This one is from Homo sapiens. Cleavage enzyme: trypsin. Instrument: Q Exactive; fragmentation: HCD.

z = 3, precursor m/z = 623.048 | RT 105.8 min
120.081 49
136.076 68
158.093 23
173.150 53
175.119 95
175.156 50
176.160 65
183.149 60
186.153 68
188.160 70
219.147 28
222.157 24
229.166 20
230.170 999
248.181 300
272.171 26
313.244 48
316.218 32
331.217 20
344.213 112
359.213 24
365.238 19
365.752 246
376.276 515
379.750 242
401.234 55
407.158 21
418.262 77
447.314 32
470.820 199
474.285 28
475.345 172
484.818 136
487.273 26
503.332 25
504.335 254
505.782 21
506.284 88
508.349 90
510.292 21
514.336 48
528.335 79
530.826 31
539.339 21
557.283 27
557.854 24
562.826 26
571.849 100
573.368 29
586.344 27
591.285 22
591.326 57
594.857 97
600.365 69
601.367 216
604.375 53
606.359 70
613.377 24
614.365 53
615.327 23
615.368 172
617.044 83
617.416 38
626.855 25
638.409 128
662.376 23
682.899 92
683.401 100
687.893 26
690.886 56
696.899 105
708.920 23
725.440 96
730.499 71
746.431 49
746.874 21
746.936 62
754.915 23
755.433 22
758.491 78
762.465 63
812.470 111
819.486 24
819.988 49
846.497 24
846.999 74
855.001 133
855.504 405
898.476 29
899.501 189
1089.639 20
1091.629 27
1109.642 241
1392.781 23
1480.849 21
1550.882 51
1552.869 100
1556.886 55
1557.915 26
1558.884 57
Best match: (tmt)-NGK(tmt)PISSSYVK(tmt) (0.99)
Molecular formula: C76[13C]12H146N17[15N]3O23 | Intensity explained: 48% | Cleavages seen: 9 of 10 | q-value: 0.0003 | Protein: ATP-dependent 6-phosphofructokinase, liver type (PFKL, P17858) | Position in protein: 270-280 | Precursor neutral mass: 1866.122 Da | Residues the ladder does not order: P4-I5
Fragment matches:
  230.170 whole tag
  376.276 y1
  379.750 b3 2+
  1109.642 y8
  899.501 y6
  475.345 y2
  615.368 b8 2+
  484.818 b5 2+
  638.409 y3
  344.213 b1
  812.470 y5
  696.899 b9 2+
  571.849 b7 2+
  725.440 y4
  617.044 precursor-H2O 3+
  528.335 b6 2+
  758.491 b3
  730.499 a3
  606.359 b8-H2O 2+
  136.076 imm(Y)
  762.465 y10 2+
  746.936 b10 2+ isotope
  401.234 b2
  746.431 b10 2+
  316.218 a1
  1091.629 y8-H2O
  687.893 b9-H2O 2+
  1392.781 b9